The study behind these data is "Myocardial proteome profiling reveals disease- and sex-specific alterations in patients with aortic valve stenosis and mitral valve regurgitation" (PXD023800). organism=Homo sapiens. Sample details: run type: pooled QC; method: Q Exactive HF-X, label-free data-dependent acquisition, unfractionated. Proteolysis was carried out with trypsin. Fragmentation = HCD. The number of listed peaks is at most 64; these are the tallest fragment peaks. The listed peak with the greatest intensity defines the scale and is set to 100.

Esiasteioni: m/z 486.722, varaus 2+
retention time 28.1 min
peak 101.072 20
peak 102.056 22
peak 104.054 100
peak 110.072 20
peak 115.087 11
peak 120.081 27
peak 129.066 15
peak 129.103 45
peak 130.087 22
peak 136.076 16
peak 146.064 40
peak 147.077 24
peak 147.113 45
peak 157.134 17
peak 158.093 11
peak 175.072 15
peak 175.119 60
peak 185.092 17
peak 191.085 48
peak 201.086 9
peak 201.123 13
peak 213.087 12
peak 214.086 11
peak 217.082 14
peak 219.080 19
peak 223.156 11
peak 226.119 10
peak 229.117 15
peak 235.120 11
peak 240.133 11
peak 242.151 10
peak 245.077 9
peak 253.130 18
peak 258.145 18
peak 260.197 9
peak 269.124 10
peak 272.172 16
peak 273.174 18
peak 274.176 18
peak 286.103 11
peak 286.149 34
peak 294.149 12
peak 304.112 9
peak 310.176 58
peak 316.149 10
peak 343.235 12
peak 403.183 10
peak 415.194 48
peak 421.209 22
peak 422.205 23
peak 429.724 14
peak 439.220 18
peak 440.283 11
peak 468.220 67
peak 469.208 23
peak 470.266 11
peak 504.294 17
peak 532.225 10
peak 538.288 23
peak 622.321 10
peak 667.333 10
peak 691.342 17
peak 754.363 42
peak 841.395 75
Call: MSSEVEYK
Match confidence: very high
Modified residues: none
Calculated monoisotopic mass: 971.4270 Da
Bond coverage: 7 of 7
Source protein: Nebulin-related-anchoring protein (NRAP, Q86VF7)
Protein positions: 611-618
Taxon: Homo sapiens
Observed mass: 971.429 Da
Residues whose order the peaks leave open: none
Ion assignments:
peak 101.072 20 ?
peak 102.056 22 E immonium
peak 104.054 100 M immonium
peak 110.072 20 ?
peak 115.087 11 ?
peak 120.081 27 ?
peak 129.066 15 ?
peak 129.103 45 y1-H2O
peak 130.087 22 y1-NH3
peak 136.076 16 Y immonium
peak 146.064 40 ?
peak 147.077 24 ?
peak 147.113 45 y1
peak 157.134 17 ?
peak 158.093 11 ?
peak 175.072 15 ?
peak 175.119 60 ?
peak 185.092 17 ?
peak 191.085 48 a2
peak 201.086 9 ?
peak 201.123 13 ?
peak 213.087 12 ?
peak 214.086 11 ?
peak 217.082 14 ?
peak 219.080 19 b2
peak 223.156 11 ?
peak 226.119 10 ?
peak 229.117 15 ?
peak 235.120 11 ?
peak 240.133 11 ?
peak 242.151 10 ?
peak 245.077 9 ?
peak 253.130 18 ?
peak 258.145 18 ?
peak 260.197 9 ?
peak 269.124 10 ?
peak 272.172 16 ?
peak 273.174 18 ?
peak 274.176 18 ?
peak 286.103 11 internal SSE-H2O
peak 286.149 34 ?
peak 294.149 12 ?
peak 304.112 9 internal SSE
peak 310.176 58 y2
peak 316.149 10 internal SEV
peak 343.235 12 ?
peak 403.183 10 internal SSEV
peak 415.194 48 ?
peak 421.209 22 y3-H2O
peak 422.205 23 ?
peak 429.724 14 ?
peak 439.220 18 y3
peak 440.283 11 ?
peak 468.220 67 ?
peak 469.208 23 ?
peak 470.266 11 ?
peak 504.294 17 ?
peak 532.225 10 ?
peak 538.288 23 y4
peak 622.321 10 ?
peak 667.333 10 y5
peak 691.342 17 ?
peak 754.363 42 y6
peak 841.395 75 y7